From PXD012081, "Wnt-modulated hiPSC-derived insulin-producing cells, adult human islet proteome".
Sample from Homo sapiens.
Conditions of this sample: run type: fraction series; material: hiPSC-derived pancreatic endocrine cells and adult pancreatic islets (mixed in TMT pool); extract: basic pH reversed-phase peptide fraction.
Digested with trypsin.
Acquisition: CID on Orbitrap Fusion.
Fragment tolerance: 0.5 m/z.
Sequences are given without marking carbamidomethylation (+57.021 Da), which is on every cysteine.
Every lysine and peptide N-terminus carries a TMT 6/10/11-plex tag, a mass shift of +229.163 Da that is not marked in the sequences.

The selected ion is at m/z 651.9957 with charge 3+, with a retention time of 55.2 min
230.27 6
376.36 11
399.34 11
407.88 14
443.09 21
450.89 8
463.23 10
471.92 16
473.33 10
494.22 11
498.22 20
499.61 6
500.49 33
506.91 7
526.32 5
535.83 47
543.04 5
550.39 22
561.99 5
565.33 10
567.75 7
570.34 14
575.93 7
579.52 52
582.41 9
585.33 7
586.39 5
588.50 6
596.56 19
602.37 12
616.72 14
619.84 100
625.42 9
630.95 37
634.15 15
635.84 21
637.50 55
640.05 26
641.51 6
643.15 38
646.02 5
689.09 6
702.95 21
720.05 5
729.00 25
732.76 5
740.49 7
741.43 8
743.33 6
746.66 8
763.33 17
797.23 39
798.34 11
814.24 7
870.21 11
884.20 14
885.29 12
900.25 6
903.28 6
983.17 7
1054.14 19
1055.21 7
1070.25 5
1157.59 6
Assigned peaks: 498.22 is y4; 585.33 is y5; 797.23 is y7; 399.34 is y7 2+; 884.20 is y8; 506.91 is y10 2+; 543.04 is b3; 743.33 is b5; 814.24 is b6; 500.49 is b9 2+; 1070.25 is b10; 535.83 is b10 2+; 1157.59 is b11; 579.52 is b11 2+; 729.00 is b14 2+; 732.76 is y16-H2O 2+; 443.09 is b7 2+ or y8 2+; 471.92 is b2 or b8 2+; 570.34 is b11-H2O 2+ or y12 2+; 646.02 is precursor-H2O 3+; 798.34 is y7 iso1
Likeliest peptide: LEAAEAAGGASPDSPPER (confidence 99%)
Molecular formula: C79[13C]4H133N22[15N]O31; Monoisotopic mass: 1952.9642 Da; Intensity explained: 36%; Bond coverage: 9 of 17; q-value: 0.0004; From protein: Voltage-dependent calcium channel beta subunit-associated regulatory protein (CBARP, Q8N350); Location: 386-403